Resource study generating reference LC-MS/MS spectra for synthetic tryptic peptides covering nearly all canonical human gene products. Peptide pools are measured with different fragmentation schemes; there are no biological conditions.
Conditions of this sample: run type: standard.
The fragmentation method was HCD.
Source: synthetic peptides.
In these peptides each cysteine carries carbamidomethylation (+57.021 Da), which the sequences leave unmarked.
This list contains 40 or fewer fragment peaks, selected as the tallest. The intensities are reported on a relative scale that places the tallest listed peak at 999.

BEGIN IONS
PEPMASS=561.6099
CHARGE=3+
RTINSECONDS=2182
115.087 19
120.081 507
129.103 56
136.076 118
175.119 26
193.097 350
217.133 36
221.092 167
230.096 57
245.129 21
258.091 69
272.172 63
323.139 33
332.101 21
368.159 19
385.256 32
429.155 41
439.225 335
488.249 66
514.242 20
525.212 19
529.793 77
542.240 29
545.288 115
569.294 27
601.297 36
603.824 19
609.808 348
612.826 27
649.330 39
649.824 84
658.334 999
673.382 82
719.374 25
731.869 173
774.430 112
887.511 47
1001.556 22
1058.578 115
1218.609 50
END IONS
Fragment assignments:
- y1+ +R, 175.119
- y2+ +P, 272.172
- y3+ +L, 385.256
- y4+ +C, 545.288
- y5+ +K, 673.382
- y6+ +T, 774.430
- y7+ +L, 887.511
- y8+ +N, 1001.556
- y9+ +G, 1058.578
- y9++, 529.793
- y10+ +C, 1218.609
- y10++, 609.808
- y11++ +P, 658.334
- y11+++, 439.225
- y12++ +F, 731.869
- y12+++, 488.249
- b2+ +GY, 221.092
- b3+ +F, 368.159
- y10-NH3++, 601.297
- y11-H2O++, 649.330
- y11-NH3++, 649.824
- a2+, 193.097
- FP-CO internal, 217.133
- PC-CO internal, 230.096
- FP internal, 245.129
- PC internal, 258.091
- CGN internal, 332.101
- PCGN internal, 429.155
- PCGNL internal, 542.240
- F immonium, 120.081
- Y immonium, 136.076
Best hit: GYFPCGNLTKCLPR (confident, 99%)
PTMs: only the fixed ones | Formula: C74H115N21O20S2 | Calculated monoisotopic mass: 1681.8069 Da | Share of listed intensity explained: 95% | Bond coverage: 12 of 13 | Neutral mass: 1681.808 Da